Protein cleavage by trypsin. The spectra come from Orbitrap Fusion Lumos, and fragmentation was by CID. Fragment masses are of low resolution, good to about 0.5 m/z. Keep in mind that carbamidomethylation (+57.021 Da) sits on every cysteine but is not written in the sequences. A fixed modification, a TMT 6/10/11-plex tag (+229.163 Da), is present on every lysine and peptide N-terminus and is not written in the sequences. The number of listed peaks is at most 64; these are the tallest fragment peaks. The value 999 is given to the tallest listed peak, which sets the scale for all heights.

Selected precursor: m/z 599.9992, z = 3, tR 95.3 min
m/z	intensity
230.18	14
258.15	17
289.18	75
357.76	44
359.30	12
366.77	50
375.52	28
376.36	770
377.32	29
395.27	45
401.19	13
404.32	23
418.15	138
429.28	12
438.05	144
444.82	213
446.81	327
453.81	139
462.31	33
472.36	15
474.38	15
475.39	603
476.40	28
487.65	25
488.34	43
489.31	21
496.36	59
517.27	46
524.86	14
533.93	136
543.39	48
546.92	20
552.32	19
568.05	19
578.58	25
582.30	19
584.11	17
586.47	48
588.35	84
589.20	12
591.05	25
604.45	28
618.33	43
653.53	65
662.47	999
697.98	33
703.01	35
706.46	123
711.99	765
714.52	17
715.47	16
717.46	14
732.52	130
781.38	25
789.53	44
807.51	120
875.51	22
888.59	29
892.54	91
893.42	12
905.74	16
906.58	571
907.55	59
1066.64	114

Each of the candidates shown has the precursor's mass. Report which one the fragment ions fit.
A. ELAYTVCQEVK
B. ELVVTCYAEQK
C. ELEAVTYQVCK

It's A: ELAYTVCQEVK. How many b and y ions match? 16 for A, 3 for B and 3 for C.

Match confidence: confident
Fragment assignments:
mz,ion
366.77,y4 2+
376.36,y1
377.32,y1 M+1
395.27,b5-H2O 2+
404.32,b5 2+
438.05,y5-H2O 2+
444.82,b6-H2O 2+
446.81,y5 2+
453.81,b6 2+
475.39,y2
476.40,y2 M+1
496.36,y6 2+
533.93,b7 2+
543.39,b3
586.47,y3-H2O
604.45,y3
653.53,b9-H2O 2+
662.47,b9 2+
703.01,b10-H2O 2+
706.46,b4
711.99,b10 2+
732.52,y4
789.53,b5-H2O
807.51,b5
875.51,y5-NH3
888.59,b6-H2O
892.54,y5
893.42,y5 M+1
906.58,b6
907.55,b6 M+1
1066.64,b7